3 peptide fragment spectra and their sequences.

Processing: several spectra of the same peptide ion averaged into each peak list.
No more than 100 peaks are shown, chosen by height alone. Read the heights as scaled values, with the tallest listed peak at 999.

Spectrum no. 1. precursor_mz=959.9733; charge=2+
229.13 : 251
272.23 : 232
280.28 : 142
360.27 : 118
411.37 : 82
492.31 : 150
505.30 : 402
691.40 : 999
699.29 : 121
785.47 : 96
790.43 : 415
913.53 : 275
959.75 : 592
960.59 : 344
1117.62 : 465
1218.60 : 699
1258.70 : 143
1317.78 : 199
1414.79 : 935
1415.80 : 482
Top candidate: YLNNPVTVDLVGEDDQK
Match probability: 90%
Could also be: -
Ions assigned: 505.30 is y4 or b4; 691.40 is y6; 785.47 is b7-NH3; 790.43 is y7; 1117.62 is y10; 1218.60 is y11; 1317.78 is y12; 1414.79 is y13; 1415.80 is y13 isotope

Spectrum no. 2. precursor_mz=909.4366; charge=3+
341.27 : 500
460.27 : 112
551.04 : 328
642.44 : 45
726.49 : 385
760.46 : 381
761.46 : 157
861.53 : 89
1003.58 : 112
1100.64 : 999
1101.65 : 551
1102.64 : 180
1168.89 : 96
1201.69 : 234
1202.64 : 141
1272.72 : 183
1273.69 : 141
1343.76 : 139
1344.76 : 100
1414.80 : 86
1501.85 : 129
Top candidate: VYQDFC[Carbamidomethyl]IADLSAAATPGGYPC[Carbamidomethyl]KPPK
Match probability: 90%
Could also be: -
Ions assigned: 341.27 is y3; 551.04 is y10(2+); 726.49 is y6; 1003.58 is y9; 1100.64 is y10; 1101.65 is y10 isotope; 1168.89 is y22(2+); 1201.69 is y11; 1202.64 is y11 isotope; 1272.72 is y12; 1273.69 is y12 isotope; 1343.76 is y13; 1344.76 is y13 isotope; 1414.80 is y14; 1501.85 is y15

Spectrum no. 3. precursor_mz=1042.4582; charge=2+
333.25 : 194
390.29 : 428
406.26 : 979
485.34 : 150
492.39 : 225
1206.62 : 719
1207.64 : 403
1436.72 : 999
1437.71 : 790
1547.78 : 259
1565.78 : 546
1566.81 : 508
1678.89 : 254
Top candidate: YNQLETEEEAQEETGWK
Match probability: 90%
Could also be: -
Ions assigned: 333.25 is y2; 390.29 is y3; 406.26 is b3; 1206.62 is y10; 1436.72 is y12; 1437.71 is y12 isotope; 1547.78 is y13-H2O; 1565.78 is y13; 1566.81 is y13 isotope; 1678.89 is y14

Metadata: Derived from Zea mays. Fragmented by HCD. Low-resolution MS/MS; allow 0.5 m/z on fragment masses.